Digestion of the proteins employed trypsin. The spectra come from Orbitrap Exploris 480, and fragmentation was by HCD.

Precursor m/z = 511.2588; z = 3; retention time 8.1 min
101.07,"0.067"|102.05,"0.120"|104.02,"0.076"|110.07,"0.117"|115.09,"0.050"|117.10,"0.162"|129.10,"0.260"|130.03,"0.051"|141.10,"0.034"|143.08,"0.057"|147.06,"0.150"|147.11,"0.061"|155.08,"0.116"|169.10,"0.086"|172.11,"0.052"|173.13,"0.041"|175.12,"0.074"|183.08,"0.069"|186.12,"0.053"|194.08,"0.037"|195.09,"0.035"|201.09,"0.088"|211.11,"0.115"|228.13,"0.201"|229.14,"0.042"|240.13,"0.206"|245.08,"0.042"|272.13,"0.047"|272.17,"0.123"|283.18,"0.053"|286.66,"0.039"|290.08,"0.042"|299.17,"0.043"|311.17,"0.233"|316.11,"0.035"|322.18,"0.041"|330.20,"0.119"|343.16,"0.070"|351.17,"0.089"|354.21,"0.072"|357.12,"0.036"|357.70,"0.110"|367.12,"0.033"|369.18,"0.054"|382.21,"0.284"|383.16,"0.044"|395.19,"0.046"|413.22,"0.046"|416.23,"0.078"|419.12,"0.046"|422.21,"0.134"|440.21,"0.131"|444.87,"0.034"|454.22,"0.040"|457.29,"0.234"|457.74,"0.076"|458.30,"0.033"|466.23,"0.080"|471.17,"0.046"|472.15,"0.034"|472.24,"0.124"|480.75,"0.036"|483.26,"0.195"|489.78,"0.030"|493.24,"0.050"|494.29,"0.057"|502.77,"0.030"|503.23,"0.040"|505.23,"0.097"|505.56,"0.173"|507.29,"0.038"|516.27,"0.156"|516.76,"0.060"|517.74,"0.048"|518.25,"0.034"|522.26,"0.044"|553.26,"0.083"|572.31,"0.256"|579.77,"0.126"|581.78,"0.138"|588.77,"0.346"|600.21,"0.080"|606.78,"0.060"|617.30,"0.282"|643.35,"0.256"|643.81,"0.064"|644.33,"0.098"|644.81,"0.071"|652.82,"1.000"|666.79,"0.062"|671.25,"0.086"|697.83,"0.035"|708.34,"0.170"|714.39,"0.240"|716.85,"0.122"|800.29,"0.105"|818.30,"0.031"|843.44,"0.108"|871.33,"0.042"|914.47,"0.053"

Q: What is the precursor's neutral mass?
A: In daltons, 1530.755, from (m/z − 1.00728) × 3.

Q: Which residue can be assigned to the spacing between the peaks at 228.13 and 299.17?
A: Spacing 71.04 -> alanine (A), residue mass 71.04.

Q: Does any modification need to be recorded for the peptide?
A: No.

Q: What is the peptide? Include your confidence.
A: VQAAMAEGDERARK (confidence 99%)

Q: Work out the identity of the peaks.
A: y12++ = 652.82, y11++ = 617.30, y1-H2O+ = 129.10, b2+ = 228.13, y13-NH3++ = 708.34, y9++ = 516.27, y10++ = 581.78, b11++ = 579.77, y8-NH3++ = 472.24, y13++ = 716.85, Imm-E = 102.05, y5++ = 330.20, b2-NH3+ = 211.11, y7++ = 416.23, Imm-Q = 101.07, y12-H2O++ = 643.81, y1+ = 147.11, b12-NH3++ = 606.78, b3+ = 299.17, y8++ = 480.75

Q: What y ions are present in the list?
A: y1, y5, y7, y8, y9, y10, y11, y12 and y13.

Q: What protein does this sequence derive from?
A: ROK family protein (Amuc_0590, B2UPF0), residues 365 to 378.

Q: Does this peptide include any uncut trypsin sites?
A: It contains 2, located after R11 and R13.